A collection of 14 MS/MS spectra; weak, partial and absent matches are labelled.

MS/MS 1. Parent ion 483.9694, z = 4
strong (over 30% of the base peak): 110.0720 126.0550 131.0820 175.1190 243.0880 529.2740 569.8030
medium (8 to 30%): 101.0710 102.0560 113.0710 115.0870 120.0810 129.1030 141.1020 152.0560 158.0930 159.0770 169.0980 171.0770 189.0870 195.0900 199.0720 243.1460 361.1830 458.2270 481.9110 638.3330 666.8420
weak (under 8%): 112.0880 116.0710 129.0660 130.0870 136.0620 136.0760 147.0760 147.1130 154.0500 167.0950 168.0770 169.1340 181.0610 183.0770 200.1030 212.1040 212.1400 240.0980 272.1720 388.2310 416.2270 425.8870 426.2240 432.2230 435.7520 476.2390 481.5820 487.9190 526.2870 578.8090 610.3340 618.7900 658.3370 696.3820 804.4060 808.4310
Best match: ESSAQGHSSRPIS[Phospho]PAADR
Confidence: fairly high
Competing matches: none
Peak labels:
m/z 101.0710: imm. Q
m/z 102.0560: a1
m/z 110.0720: imm. H
m/z 112.0880: imm. R-NH3
m/z 158.0930: y1-NH3
m/z 175.1190: y1
m/z 189.0870: a2
m/z 199.0720: b2-H2O
m/z 361.1830: y3
m/z 432.2230: y4
m/z 526.2870: y10-H3PO4(2+)
m/z 529.2740: y5
m/z 569.8030: y11-H3PO4(2+)
m/z 618.7900: y11(2+)
m/z 638.3330: y12-H3PO4(2+)
m/z 666.8420: y13-H3PO4(2+)
m/z 808.4310: y8-H3PO4

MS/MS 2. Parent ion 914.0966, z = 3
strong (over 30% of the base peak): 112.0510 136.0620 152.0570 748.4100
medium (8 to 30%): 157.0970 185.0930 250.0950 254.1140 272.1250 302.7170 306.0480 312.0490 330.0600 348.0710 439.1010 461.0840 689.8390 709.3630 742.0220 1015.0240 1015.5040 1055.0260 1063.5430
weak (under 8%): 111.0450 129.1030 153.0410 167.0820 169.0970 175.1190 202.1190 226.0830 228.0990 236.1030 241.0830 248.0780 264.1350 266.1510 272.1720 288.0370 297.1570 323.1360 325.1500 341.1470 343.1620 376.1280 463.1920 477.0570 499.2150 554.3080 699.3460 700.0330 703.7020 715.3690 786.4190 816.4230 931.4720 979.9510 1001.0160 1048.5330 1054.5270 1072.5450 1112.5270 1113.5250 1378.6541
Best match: ASSPSSPPAGGSTGVSSARPSS[Phospho]PPPPGGAR
Confidence: low
Competing matches: ASSPSSPPAGGSTGVSSARPS[Phospho]SPPPPGGAR, very low
The fragments leave the site open.
Peak labels (best match):
m/z 175.1190: y1
m/z 228.0990: b3-H2O
m/z 325.1500: b4-H2O
m/z 343.1620: b4
m/z 499.2150: b6-H2O
m/z 554.3080: y6
m/z 748.4100: y8
m/z 979.9510: y21(2+)
m/z 1015.0240: y23-H3PO4(2+)
m/z 1063.5430: y24-H3PO4(2+)
m/z 1112.5270: y24(2+)

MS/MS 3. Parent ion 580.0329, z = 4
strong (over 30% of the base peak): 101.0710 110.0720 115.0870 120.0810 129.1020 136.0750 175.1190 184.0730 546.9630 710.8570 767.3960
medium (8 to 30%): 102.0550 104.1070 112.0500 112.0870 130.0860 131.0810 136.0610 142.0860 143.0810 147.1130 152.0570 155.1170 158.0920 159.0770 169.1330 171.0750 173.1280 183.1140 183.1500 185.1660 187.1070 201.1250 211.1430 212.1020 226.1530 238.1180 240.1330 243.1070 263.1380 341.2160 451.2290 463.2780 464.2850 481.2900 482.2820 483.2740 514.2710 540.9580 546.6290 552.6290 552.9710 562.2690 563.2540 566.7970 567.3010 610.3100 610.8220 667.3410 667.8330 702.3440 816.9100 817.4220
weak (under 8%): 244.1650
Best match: AAQSAGTVLSNSPIRHDS[Phospho]VNGR
Confidence: medium
Competing matches: AAQSAGTVLSNS[Phospho]PIRHDSVNGR, very low
The fragments leave the site open.
Peak labels (best match):
m/z 101.0710: imm. Q
m/z 110.0720: imm. H
m/z 112.0870: imm. R-NH3
m/z 115.0870: a2
m/z 143.0810: b2
m/z 158.0920: y1-NH3
m/z 175.1190: y1
m/z 514.2710: y5-H3PO4
m/z 562.2690: y21(4+)
m/z 566.7970: y10-H3PO4(2+)
m/z 567.3010: y10-H3PO4(2+) 13C
m/z 610.3100: y11-H3PO4(2+)
m/z 667.3410: y12-H3PO4(2+)
m/z 710.8570: y13-H3PO4(2+)
m/z 767.3960: y14-H3PO4(2+)

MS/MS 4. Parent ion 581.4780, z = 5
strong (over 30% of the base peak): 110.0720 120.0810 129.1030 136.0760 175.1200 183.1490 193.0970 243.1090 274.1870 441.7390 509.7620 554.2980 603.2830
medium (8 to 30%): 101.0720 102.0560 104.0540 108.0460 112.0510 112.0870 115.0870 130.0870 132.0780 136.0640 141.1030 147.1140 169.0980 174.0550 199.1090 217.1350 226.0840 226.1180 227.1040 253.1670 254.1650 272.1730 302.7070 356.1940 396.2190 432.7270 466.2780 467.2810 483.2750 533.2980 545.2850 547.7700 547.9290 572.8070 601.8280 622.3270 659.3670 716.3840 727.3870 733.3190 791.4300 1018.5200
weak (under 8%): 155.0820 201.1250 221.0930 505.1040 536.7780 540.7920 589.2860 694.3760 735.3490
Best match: NQIPTDGHATPTGS[Phospho]PFIAPGHGHGTVTR
Confidence: low
Competing matches: NQIPTDGHAT[Phospho]PTGSPFIAPGHGHGTVTR, very low; NQIPTDGHATPT[Phospho]GSPFIAPGHGHGTVTR, very low
The fragments leave the site open.
Peak labels (best match):
m/z 101.0720: imm. Q
m/z 110.0720: imm. H
m/z 112.0870: imm. R-NH3
m/z 120.0810: imm. F
m/z 175.1200: y1
m/z 226.0840: b2-NH3
m/z 226.1180: int APG
m/z 243.1090: b2
m/z 356.1940: b3
m/z 432.7270: y8(2+)
m/z 509.7620: y10(2+)
m/z 533.2980: y5
m/z 536.7780: y11-NH3(2+)
m/z 545.2850: y11(2+)
m/z 554.2980: b5
m/z 601.8280: y12(2+)
m/z 727.3870: y7
m/z 1018.5200: y10

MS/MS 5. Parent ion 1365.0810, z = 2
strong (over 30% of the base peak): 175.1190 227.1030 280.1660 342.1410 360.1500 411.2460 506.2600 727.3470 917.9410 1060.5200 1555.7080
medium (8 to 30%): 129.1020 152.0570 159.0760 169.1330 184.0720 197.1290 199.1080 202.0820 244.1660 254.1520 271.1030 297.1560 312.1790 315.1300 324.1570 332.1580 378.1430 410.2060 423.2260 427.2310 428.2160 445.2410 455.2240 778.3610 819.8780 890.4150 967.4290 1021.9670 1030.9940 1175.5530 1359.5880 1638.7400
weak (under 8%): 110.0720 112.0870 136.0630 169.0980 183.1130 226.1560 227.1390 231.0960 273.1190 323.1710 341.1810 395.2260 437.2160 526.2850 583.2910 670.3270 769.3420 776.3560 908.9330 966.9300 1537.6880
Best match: ASNSIPEPVT[Phospho]PVS[Phospho]DDGLYGSGDVHR
Confidence: high
Competing matches: none
Peak labels:
m/z 110.0720: imm. H
m/z 112.0870: imm. R-NH3
m/z 159.0760: b2
m/z 169.1330: int PV-CO
m/z 175.1190: y1
m/z 184.0720: int SN-H2O
m/z 197.1290: int PV
m/z 199.1080: int PE-CO
m/z 202.0820: int SN
m/z 227.1030: int PE
m/z 273.1190: b3
m/z 312.1790: y2
m/z 324.1570: int PEP
m/z 332.1580: a4
m/z 342.1410: b4-H2O
m/z 360.1500: b4
m/z 378.1430: int PVT[Phospho]
m/z 411.2460: y3
m/z 423.2260: int PEPV
m/z 455.2240: b5-H2O
m/z 583.2910: y5
m/z 670.3270: y6
m/z 727.3470: y7
m/z 778.3610: b8-H2O
m/z 890.4150: y8
m/z 966.9300: y18-H3PO4(2+)
m/z 967.4290: y18-H3PO4(2+) 13C
m/z 1060.5200: y10
m/z 1175.5530: y11
m/z 1359.5880: y13-H3PO4
m/z 1555.7080: y15-H3PO4

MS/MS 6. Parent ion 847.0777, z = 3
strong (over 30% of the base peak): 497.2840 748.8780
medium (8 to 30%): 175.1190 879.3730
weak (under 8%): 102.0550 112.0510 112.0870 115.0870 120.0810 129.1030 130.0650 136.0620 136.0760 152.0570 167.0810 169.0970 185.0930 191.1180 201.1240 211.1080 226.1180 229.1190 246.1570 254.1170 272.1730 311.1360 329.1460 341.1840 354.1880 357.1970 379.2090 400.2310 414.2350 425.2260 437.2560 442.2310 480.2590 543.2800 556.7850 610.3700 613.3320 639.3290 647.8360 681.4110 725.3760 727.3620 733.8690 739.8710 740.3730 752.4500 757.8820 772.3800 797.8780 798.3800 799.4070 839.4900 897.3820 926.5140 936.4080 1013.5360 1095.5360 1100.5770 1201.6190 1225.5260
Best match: RNT[Phospho]ATSSVPSSGITSSSSAALPPQR
Confidence: low
Competing matches: RNTATS[Phospho]SVPSSGITSSSSAALPPQR, very low; RNTAT[Phospho]SSVPSSGITSSSSAALPPQR, very low; RNTATSS[Phospho]VPSSGITSSSSAALPPQR, very low
The fragments leave the site open.
Peak labels (best match):
m/z 112.0870: imm. R-NH3
m/z 175.1190: y1
m/z 329.1460: int PSSG
m/z 354.1880: b3-H3PO4
m/z 400.2310: y3
m/z 425.2260: b4-H3PO4
m/z 442.2310: int PSSGI
m/z 480.2590: y4-NH3
m/z 497.2840: y4
m/z 543.2800: int PSSGIT
m/z 610.3700: y5
m/z 681.4110: y6
m/z 752.4500: y7
m/z 799.4070: b8-H3PO4
m/z 839.4900: y8
m/z 879.3730: b8-H2O
m/z 897.3820: b8
m/z 926.5140: y9
m/z 1013.5360: y10
m/z 1100.5770: y11
m/z 1201.6190: y12
m/z 1225.5260: b12

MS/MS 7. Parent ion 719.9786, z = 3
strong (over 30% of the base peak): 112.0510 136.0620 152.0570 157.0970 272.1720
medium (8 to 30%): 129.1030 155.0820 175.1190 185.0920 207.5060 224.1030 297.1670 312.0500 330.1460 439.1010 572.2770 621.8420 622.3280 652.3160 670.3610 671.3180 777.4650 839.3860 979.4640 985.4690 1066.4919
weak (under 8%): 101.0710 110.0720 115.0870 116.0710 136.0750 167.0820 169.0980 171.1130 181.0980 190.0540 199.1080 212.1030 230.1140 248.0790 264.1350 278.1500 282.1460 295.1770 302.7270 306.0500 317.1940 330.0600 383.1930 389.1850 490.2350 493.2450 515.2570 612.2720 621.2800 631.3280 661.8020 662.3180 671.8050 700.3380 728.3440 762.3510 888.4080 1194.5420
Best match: SPPTPGS[Phospho]PYQSPTEHNEPR
Confidence: fairly high
Competing matches: none
Peak labels:
m/z 101.0710: imm. Q
m/z 110.0720: imm. H
m/z 136.0750: imm. Y
m/z 157.0970: a2
m/z 167.0820: b2-H2O
m/z 175.1190: y1
m/z 185.0920: b2
m/z 264.1350: b3-H2O
m/z 272.1720: y2
m/z 282.1460: b3
m/z 383.1930: b4
m/z 389.1850: int PYQ
m/z 490.2350: y8(2+)
m/z 515.2570: y4
m/z 652.3160: y5
m/z 762.3510: y13-H3PO4(2+)
m/z 839.3860: y15-H3PO4(2+)
m/z 979.4640: y8
m/z 1066.4919: y9
m/z 1194.5420: y10

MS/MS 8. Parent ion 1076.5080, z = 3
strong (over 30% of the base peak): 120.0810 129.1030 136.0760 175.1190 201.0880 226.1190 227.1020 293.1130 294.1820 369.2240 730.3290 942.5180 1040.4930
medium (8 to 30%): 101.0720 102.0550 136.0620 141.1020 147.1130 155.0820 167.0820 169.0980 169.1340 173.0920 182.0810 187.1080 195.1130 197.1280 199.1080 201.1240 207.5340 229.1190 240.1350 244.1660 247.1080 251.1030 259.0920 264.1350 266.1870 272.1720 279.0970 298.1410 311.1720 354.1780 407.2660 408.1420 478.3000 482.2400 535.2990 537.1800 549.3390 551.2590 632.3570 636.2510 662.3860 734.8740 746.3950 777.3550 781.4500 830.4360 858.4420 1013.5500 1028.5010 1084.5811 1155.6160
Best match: SDPEPQQQS[Phospho]PPLPSPPVLAAAPVNPPS[Phospho]PPR
Confidence: low
Competing matches: S[Phospho]DPEPQQQSPPLPSPPVLAAAPVNPPS[Phospho]PPR, very low
The fragments leave the site open.
Peak labels (best match):
m/z 101.0720: imm. Q
m/z 102.0550: imm. E
m/z 175.1190: y1
m/z 240.1350: int AAP
m/z 272.1720: y2
m/z 294.1820: int PPV
m/z 311.1720: int PVN
m/z 354.1780: int PQQ
m/z 369.2240: y3
m/z 407.2660: int PPVL
m/z 478.3000: int PPVLA
m/z 482.2400: int PQQQ
m/z 535.2990: y5-H3PO4
m/z 549.3390: int PPVLAA
m/z 632.3570: y6-H3PO4
m/z 730.3290: y6
m/z 746.3950: y7-H3PO4
m/z 781.4500: y16-H3PO4(2+)
m/z 830.4360: y16(2+)
m/z 942.5180: y9-H3PO4
m/z 1013.5500: y10-H3PO4
m/z 1040.4930: y9
m/z 1084.5811: y11-H3PO4

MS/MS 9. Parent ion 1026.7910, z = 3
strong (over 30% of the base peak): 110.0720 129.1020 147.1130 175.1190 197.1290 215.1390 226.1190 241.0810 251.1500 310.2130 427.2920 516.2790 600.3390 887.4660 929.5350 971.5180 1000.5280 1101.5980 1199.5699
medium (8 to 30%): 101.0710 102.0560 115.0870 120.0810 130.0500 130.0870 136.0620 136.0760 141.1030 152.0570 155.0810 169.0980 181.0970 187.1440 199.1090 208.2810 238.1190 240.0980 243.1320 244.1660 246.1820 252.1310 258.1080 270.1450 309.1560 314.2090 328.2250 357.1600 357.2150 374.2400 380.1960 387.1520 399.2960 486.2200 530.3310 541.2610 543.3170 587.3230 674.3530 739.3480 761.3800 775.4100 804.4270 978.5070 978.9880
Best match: LEDDGPTSAPTPATMGT[Phospho]PQMPQMNGVQVK
Confidence: low
Competing matches: LEDDGPTSAPT[Phospho]PATMGTPQMPQMNGVQVK, very low; LEDDGPTS[Phospho]APTPATMGTPQMPQMNGVQVK, very low; LEDDGPTSAPTPAT[Phospho]MGTPQMPQMNGVQVK, very low
The fragments leave the site open.
Peak labels (best match):
m/z 101.0710: imm. Q
m/z 102.0560: imm. E
m/z 129.1020: y1-H2O
m/z 130.0870: y1-NH3
m/z 147.1130: y1
m/z 215.1390: a2
m/z 243.1320: b2
m/z 246.1820: y2
m/z 357.2150: y3-NH3
m/z 374.2400: y3
m/z 530.3310: y5
m/z 775.4100: y7
m/z 1000.5280: y9

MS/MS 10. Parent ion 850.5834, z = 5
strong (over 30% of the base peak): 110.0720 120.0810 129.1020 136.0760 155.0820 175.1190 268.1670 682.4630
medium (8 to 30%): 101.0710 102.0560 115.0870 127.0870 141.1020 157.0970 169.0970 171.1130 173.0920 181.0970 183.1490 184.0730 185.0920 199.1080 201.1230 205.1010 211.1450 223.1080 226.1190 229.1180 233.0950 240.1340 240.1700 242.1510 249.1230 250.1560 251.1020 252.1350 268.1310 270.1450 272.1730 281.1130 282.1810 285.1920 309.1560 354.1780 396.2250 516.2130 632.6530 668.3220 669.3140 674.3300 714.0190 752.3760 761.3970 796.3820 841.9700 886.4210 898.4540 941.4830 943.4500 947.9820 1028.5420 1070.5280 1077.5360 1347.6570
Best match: GVSYS[Phospho]PTSLGEDAYSPTAMDPIASHWTPSHQHSNSLGQR
Confidence: very low
Competing matches: GVSYSPTSLGEDAY[Phospho]SPTAMDPIASHWTPSHQHSNSLGQR, very low; GVSYSPTSLGEDAYS[Phospho]PTAMDPIASHWTPSHQHSNSLGQR, very low; GVSY[Phospho]SPTSLGEDAYSPTAMDPIASHWTPSHQHSNSLGQR, very low
The fragments leave the site open.
Peak labels (best match):
m/z 101.0710: imm. Q
m/z 102.0560: imm. E
m/z 110.0720: imm. H
m/z 129.1020: a2
m/z 136.0760: imm. Y
m/z 157.0970: b2
m/z 175.1190: y1
m/z 226.1190: b3-H2O
m/z 252.1350: int PTA-H2O
m/z 270.1450: int PTA
m/z 282.1810: int PIA
m/z 516.2130: int PTAMD
m/z 674.3300: y12(2+)
m/z 714.0190: y19(3+)
m/z 752.3760: y20(3+)
m/z 761.3970: y7
m/z 886.4210: y15(2+)
m/z 898.4540: y8
m/z 1070.5280: y19(2+)
m/z 1347.6570: y12

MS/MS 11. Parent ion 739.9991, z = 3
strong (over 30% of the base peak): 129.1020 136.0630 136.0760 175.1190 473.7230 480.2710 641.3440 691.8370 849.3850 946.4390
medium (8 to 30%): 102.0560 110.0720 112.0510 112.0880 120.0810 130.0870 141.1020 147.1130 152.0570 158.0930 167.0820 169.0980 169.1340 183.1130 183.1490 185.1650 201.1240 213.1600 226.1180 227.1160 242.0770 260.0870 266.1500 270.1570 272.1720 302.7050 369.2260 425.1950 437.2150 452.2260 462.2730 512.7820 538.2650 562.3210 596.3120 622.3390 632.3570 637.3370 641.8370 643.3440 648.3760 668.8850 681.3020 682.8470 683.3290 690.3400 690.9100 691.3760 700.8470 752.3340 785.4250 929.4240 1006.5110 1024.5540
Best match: TS[Phospho]SANIVEAGVYPPANDNYR
Confidence: low
Competing matches: TSS[Phospho]ANIVEAGVYPPANDNYR, very low; TSSANIVEAGVY[Phospho]PPANDNYR, very low; T[Phospho]SSANIVEAGVYPPANDNYR, very low
The fragments leave the site open.
Peak labels (best match):
m/z 102.0560: imm. E
m/z 112.0880: imm. R-NH3
m/z 136.0760: imm. Y
m/z 158.0930: y1-NH3
m/z 175.1190: y1
m/z 266.1500: int PPA
m/z 425.1950: y7(2+)
m/z 452.2260: y3
m/z 473.7230: y8(2+)
m/z 681.3020: y5
m/z 752.3340: y6
m/z 849.3850: y7
m/z 946.4390: y8

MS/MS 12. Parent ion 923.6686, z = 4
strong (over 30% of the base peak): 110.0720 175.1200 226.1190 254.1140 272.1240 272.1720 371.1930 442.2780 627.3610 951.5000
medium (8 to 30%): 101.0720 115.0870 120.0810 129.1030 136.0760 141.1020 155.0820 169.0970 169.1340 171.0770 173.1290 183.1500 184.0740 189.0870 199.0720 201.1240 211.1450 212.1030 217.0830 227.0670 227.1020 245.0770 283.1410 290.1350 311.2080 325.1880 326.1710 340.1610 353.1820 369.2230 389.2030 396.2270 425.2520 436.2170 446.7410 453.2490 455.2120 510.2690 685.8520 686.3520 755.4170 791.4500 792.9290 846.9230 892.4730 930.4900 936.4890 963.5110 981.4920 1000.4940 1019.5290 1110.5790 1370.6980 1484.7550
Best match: STTVVSEGNPLDESM[Oxidation]S[Phospho]PTAHANPYFAHQGQPGLR
Confidence: low
Competing matches: STTVVSEGNPLDES[Phospho]M[Oxidation]SPTAHANPYFAHQGQPGLR, very low; STTVVS[Phospho]EGNPLDESM[Oxidation]SPTAHANPYFAHQGQPGLR, very low
The fragments leave the site open.
Peak labels (best match):
m/z 101.0720: imm. Q
m/z 110.0720: imm. H
m/z 120.0810: imm. F
m/z 136.0760: imm. Y
m/z 155.0820: int PG
m/z 171.0770: b2-H2O
m/z 173.1290: int TV-CO
m/z 175.1200: y1
m/z 183.1500: int PL-CO
m/z 189.0870: b2
m/z 199.0720: int SE-H2O
m/z 201.1240: int TV
m/z 211.1450: int PL
m/z 212.1030: int NP
m/z 217.0830: int SE
m/z 226.1190: int QP
m/z 227.0670: int DE-H2O
m/z 245.0770: int DE
m/z 272.1240: b3-H2O
m/z 283.1410: int ANP
m/z 290.1350: b3
m/z 325.1880: int NPL
m/z 326.1710: int PLD
m/z 340.1610: int GQPG
m/z 371.1930: b4-H2O
m/z 389.2030: b4
m/z 396.2270: int QPGL
m/z 425.2520: y4-NH3
m/z 442.2780: y4
m/z 446.7410: y8(2+)
m/z 455.2120: int PLDE
m/z 627.3610: y6
m/z 685.8520: y12(2+)
m/z 686.3520: y12(2+) 13C
m/z 755.4170: y7
m/z 846.9230: y15(2+)
m/z 892.4730: y8
m/z 963.5110: y9
m/z 981.4920: y18(2+)
m/z 1110.5790: y10
m/z 1370.6980: y12

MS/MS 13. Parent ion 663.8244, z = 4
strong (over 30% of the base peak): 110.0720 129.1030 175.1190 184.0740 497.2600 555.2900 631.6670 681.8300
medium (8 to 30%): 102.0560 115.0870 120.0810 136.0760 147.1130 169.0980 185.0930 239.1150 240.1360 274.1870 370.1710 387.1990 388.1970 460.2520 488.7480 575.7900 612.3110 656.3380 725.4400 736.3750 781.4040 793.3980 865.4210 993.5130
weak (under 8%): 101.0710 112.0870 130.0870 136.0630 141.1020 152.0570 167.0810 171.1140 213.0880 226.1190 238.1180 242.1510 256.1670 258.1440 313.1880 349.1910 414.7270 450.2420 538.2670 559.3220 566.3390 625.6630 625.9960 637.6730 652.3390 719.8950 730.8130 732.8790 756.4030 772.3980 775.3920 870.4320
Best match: KEENVRPGT[Phospho]PPATTTTVHTPAPDR
Confidence: fairly high
Competing matches: none
Peak labels:
m/z 102.0560: imm. E
m/z 110.0720: imm. H
m/z 112.0870: imm. R-NH3
m/z 141.1020: int PA-CO
m/z 169.0980: int PA
m/z 175.1190: y1
m/z 185.0930: b3-H2O(2+)
m/z 213.0880: int PD
m/z 239.1150: int HT
m/z 240.1360: b2-H2O
m/z 258.1440: b2
m/z 370.1710: y3-NH3
m/z 387.1990: y3
m/z 388.1970: y7-H2O(2+)
m/z 488.7480: y9-NH3(2+)
m/z 497.2600: y9(2+)
m/z 538.2670: y5-NH3
m/z 555.2900: y5
m/z 656.3380: y6
m/z 732.8790: y14(2+)
m/z 756.4030: b6
m/z 772.3980: y15-H2O(2+)
m/z 775.3920: y7-H2O
m/z 781.4040: y15(2+)
m/z 793.3980: y7
m/z 993.5130: y9

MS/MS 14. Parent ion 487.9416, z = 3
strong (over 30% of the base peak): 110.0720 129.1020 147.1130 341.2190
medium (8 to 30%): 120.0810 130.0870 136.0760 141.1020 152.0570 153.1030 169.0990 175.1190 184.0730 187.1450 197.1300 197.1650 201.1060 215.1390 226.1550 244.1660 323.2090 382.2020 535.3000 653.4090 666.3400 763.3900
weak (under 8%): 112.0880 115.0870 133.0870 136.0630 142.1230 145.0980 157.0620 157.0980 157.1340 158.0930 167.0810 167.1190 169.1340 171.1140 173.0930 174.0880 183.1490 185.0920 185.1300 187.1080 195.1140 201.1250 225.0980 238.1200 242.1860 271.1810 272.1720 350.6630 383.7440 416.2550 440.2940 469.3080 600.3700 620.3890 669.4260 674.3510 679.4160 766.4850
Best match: KLTATT[Phospho]PSLKPPK
Confidence: medium
Competing matches: KLT[Phospho]ATTPSLKPPK, very low; KLTAT[Phospho]TPSLKPPK, very low
The fragments leave the site open.
Peak labels (best match):
m/z 129.1020: y1-H2O
m/z 130.0870: y1-NH3
m/z 147.1130: y1
m/z 171.1140: y3(2+)
m/z 226.1550: y2-H2O
m/z 242.1860: b2
m/z 244.1660: y2
m/z 323.2090: y3-H2O
m/z 341.2190: y3
m/z 383.7440: y7(2+)
m/z 469.3080: y4
m/z 669.4260: y6
m/z 766.4850: y7

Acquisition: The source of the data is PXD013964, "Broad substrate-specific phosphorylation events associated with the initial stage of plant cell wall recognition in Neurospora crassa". The sample was obtained from Neurospora crassa. Protein cleavage by trypsin. Instrument used: Q Exactive.